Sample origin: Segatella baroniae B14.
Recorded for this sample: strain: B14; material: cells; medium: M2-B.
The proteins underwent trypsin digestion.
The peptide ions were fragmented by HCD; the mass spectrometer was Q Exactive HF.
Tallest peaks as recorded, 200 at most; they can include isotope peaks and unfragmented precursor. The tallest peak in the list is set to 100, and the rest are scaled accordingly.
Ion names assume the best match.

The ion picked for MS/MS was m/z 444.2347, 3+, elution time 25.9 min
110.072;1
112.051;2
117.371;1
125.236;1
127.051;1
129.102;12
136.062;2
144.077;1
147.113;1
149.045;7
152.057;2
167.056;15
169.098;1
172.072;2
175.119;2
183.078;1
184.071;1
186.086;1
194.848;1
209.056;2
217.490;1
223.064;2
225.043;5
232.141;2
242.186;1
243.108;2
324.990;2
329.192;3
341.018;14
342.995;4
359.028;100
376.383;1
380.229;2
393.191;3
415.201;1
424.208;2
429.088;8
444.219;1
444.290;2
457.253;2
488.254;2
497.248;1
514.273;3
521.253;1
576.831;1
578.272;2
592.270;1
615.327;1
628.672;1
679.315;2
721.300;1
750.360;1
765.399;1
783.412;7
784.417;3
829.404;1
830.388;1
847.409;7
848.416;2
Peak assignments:
* 175.119 = y1
* 393.191 = y3
* 521.253 = y4
* 578.272 = y5
* 679.315 = y6
* 750.360 = y7
* 847.409 = y8
* 424.208 = y8++
* 488.254 = y9++
* 172.072 = b2
* 243.108 = b3
* 329.192 = y3-CH4SO
* 457.253 = y4-CH4SO
* 514.273 = y5-CH4SO
* 783.412 = y8-CH4SO
* 829.404 = y8-H2O
* 830.388 = y8-NH3
* 415.201 = y8-H2O++
* 144.077 = a2
* 784.417 = y8-CH4SO M+1
* 848.416 = y8 M+1
Best candidate: NGALKPATGQAM(ox)R
Probability: 0.90
Calculated monoisotopic mass: 1329.6823 Da
Mass error: -0.0 ppm
Cleavages seen: 10 of 12
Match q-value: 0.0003
From protein: Peptidyl-dipeptidase Dcp (dcp, D8DSV3)
Species: Segatella baroniae
Measured neutral mass: 1329.682 Da
Residues whose order the peaks leave open: N1-G2, A11-M12